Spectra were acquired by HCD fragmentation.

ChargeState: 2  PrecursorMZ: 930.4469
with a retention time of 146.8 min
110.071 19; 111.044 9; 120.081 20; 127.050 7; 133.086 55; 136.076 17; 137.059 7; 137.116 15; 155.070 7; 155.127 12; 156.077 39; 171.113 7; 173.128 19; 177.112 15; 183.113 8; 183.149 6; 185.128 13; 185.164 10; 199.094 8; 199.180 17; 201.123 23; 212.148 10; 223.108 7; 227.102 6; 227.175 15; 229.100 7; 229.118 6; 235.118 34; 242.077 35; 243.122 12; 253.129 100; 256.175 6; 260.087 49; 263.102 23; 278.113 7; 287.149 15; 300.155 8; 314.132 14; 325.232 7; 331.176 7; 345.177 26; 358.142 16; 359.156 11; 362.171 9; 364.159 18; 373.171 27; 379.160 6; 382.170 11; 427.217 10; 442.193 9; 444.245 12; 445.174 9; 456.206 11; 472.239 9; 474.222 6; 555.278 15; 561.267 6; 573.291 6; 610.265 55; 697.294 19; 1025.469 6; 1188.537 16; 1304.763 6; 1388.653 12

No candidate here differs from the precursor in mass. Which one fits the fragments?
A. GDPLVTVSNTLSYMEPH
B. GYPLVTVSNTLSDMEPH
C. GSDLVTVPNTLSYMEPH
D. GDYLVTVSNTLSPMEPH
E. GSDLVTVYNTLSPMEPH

E, i.e. GSDLVTVYNTLSPMEPH.

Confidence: very high
Peak labels: immonium H = 110.07 | b2-H2O = 127.05 | immonium Y = 136.08 | y1 = 156.08 | internal VT-CO = 173.13 | internal VT-H2O = 183.11 | internal VT = 201.12 | internal EP = 227.10 | internal PM = 229.10 | internal DL = 229.12 | y2-H2O = 235.12 | b3-H2O = 242.08 | y2 = 253.13 | b3 = 260.09 | internal YN = 278.11 | a4 = 345.18 | internal PME = 358.14 | y3-H2O = 364.16 | b4 = 373.17 | internal YNT = 379.16 | y3 = 382.17 | a5 = 444.25 | internal SPME = 445.17 | b5 = 472.24 | b6-H2O = 555.28 | b6 = 573.29 | y5 = 610.27 | y6 = 697.29 | y9 = 1025.47 | y10 = 1188.54 | y12 = 1388.65